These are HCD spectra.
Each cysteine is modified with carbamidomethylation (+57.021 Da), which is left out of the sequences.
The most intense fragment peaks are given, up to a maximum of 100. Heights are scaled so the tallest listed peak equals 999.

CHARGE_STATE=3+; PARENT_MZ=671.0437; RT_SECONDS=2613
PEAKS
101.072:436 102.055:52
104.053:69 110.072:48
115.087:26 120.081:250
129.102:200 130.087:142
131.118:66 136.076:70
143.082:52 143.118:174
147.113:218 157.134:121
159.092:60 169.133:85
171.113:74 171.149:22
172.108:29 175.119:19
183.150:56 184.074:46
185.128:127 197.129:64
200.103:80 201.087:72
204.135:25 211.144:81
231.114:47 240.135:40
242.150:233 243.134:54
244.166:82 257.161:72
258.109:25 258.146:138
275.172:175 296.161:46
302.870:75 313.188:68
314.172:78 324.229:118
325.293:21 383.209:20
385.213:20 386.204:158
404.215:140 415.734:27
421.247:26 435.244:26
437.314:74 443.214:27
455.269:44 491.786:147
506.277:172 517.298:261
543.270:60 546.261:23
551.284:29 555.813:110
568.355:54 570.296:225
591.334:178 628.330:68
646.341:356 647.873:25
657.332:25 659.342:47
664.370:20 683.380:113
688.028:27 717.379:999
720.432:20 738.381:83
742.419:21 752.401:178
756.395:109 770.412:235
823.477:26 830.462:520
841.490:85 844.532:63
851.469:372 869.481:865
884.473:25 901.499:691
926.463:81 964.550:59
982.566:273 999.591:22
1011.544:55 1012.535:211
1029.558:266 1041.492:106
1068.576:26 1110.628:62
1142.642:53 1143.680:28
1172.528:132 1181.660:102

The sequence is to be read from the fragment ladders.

A neutral mass of 2010.109 Da follows from the precursor at m/z 671.0437 with charge 3+.

From the C-terminus, the y series, with water plus one proton (19.018) as its origin:
y1 147.113: +128.095 = K
y2 275.172: +128.059 = Q
y3 404.215: +129.043 = E
y4 517.298: +113.083 = L/I
y5 646.341: +129.043 = E
y6 717.379: +71.038 = A
y7 830.462: +113.083 = L/I
y8 901.499: +71.037 = A
y9 1029.558: +128.059 = Q
y10 1142.642: +113.084 = L/I
Step from the final y ion to the whole peptide (MH+): 868.47 = a gap that this step does not resolve

Beginning at a proton (1.007), read the b ions from the N-terminus:
b2 211.144: +210.137 = a mass that would fit L/I + P
b3 324.229: +113.085 = L/I
b4 437.314: +113.085 = L/I
b5 568.355: +131.041 = M
b6 683.380: +115.025 = D
b7 770.412: +87.032 = S
b8 869.481: +99.069 = V
b9 982.566: +113.085 = L/I
b10 1110.628: +128.062 = Q
b11 1181.660: +71.032 = A

Combined: {210.137}LLMDSVLQALAELEQK. These steps give only the mass of each gap. Any L could be I.

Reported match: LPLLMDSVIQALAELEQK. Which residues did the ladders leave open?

210.137 = LP (calculated 210.137)
Peptide mass: 2010.107 Da (calculated).

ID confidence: confident
Fragment ions: 147.113 (y(1)), 275.172 (y(2)), 404.215 (y(3)), 517.298 (y(4)), 646.341 (y(5)), 717.379 (y(6)), 830.462 (y(7)), 415.734 (y(7)++), 901.499 (y(8)), 1029.558 (y(9)), 1142.642 (y(10)), 211.144 (b(2)), 324.229 (b(3)), 437.314 (b(4)), 568.355 (b(5)), 683.380 (b(6)), 770.412 (b(7)), 869.481 (b(8)), 982.566 (b(9)), 1110.628 (b(10)), 1181.660 (b(11)), 129.102 (y(1)-H2O), 130.087 (y(1)-NH3), 257.161 (y(2)-H2O), 258.146 (y(2)-NH3), 386.204 (y(3)-H2O), 628.330 (y(5)-H2O), 884.473 (y(8)-NH3), 1011.544 (y(9)-H2O), 1012.535 (y(9)-NH3), 506.277 (y(9)-H2O++), 752.401 (b(7)-H2O), 851.469 (b(8)-H2O), 964.550 (b(9)-H2O), 183.150 (a(2)), 742.419 (a(7)), 841.490 (a(8)), 157.134 (int. AL-CO), 172.108 (int. QA-CO), 185.128 (int. AL), 200.103 (int. QA), 201.087 (int. AE), 242.150 (int. IQ), 243.134 (int. EL), 258.109 (int. EQ), 296.161 (int. LAE-H2O), 313.188 (int. IQA), 314.172 (int. LAE), 443.214 (int. AELE), 455.269 (int. PLLM), 570.296 (int. PLLMD), 657.332 (int. PLLMDS), 101.072 (imm. Q), 102.055 (imm. E), 104.053 (imm. M)